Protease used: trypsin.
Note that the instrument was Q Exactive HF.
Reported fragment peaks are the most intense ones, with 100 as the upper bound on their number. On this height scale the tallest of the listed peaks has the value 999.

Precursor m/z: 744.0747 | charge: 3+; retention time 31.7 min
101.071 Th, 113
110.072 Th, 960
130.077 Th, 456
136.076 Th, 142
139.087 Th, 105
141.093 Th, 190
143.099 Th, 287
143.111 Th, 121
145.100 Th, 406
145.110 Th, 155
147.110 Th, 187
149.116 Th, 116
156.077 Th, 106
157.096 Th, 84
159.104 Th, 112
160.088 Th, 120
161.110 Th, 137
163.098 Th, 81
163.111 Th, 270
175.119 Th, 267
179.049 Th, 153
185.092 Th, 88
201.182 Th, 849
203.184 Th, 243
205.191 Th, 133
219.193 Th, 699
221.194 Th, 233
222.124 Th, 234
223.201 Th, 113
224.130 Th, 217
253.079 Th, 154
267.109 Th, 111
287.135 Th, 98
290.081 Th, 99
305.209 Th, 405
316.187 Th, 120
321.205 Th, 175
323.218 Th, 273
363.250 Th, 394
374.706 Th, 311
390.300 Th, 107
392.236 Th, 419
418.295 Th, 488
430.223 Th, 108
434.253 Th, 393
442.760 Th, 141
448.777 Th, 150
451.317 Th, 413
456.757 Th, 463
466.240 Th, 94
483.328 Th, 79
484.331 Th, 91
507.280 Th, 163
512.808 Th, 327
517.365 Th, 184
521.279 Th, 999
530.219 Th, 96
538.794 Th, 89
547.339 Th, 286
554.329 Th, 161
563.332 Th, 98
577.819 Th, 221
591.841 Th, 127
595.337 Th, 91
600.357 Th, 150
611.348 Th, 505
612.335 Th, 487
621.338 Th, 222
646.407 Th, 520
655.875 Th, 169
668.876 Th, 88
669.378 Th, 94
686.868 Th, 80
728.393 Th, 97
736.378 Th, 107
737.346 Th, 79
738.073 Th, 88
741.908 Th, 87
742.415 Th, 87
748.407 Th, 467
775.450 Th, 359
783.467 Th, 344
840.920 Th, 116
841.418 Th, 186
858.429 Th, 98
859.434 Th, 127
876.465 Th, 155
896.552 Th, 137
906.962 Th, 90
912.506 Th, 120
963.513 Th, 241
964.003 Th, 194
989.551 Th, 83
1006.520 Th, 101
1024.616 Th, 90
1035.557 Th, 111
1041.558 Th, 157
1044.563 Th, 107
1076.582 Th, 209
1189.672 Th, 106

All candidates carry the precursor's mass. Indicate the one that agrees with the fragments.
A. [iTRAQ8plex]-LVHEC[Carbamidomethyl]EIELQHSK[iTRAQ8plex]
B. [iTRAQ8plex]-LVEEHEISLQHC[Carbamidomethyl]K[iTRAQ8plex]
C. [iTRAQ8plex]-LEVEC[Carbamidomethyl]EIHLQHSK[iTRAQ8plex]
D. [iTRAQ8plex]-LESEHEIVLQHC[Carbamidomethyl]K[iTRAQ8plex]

Answer: B
The counts of b and y ions that match are 6 for A, 23 for B, 7 for C and 11 for D.

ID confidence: 0.99
Assigned peaks:
101.071 Q immonium
110.072 H immonium
374.706 y3++
390.300 a1
418.295 b1
430.223 y4-NH3++
451.317 y1
456.757 b5++
466.240 int(SLQH)
517.365 b2
521.279 b6++
538.794 y6++
577.819 b7++
595.337 y7++
611.348 y2
612.335 b8-H2O++
621.338 b8++
646.407 b3
668.876 b9-H2O++
669.378 b9-H2O++ isotope
728.393 y9++
738.073 precursor-H2O+++
741.908 b10++
742.415 b10++ isotope
748.407 y3
775.450 b4
859.434 y4-NH3
876.465 y4
906.962 y12++
912.506 b5
989.551 y5
1041.558 b6
1076.582 y6
1189.672 y7